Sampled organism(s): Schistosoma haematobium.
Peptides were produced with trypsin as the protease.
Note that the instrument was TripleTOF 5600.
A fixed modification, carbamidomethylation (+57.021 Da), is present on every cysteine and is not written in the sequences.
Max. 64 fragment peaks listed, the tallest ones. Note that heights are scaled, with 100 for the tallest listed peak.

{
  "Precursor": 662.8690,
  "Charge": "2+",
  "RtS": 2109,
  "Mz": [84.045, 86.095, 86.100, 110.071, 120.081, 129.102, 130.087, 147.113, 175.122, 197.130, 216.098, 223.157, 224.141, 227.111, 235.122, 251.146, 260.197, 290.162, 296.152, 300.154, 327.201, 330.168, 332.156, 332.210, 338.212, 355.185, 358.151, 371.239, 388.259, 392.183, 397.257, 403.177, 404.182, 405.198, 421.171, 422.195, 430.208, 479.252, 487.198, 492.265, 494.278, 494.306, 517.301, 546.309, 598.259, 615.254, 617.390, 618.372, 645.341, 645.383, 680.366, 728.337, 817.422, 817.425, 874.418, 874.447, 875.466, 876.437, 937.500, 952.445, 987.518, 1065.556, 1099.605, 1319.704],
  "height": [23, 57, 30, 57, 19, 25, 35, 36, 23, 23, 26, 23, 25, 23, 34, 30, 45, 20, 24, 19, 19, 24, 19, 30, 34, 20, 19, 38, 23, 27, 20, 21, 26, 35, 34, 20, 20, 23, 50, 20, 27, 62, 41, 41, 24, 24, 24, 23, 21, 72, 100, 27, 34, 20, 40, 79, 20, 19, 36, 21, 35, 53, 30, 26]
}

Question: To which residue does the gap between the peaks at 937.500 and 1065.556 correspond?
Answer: Between the peaks lies a gap of 128.056, matching glutamine (Q), for which the residue mass is 128.059.

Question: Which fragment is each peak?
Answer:
y1	147.113
y2	260.197
y3	388.259
y4	517.301
y5	680.366
y6	817.422
y7	874.447
y8	987.518
y8++	494.278
b3	338.212
b6	645.383
b8	937.500
b9	1065.556
y1-H2O	129.102
y1-NH3	130.087
a1	84.045
a2	197.130
internal GHY	358.151
internal YEQ	421.171
internal GHYE	487.198
L/I immonium	86.095
H immonium	110.071

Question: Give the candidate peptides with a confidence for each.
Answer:
* (pyro)-QLLLGHYEQLK - secure, 99%

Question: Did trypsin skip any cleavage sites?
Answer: None.

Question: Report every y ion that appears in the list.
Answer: y1, y2, y3, y4, y5, y6, y7 and y8.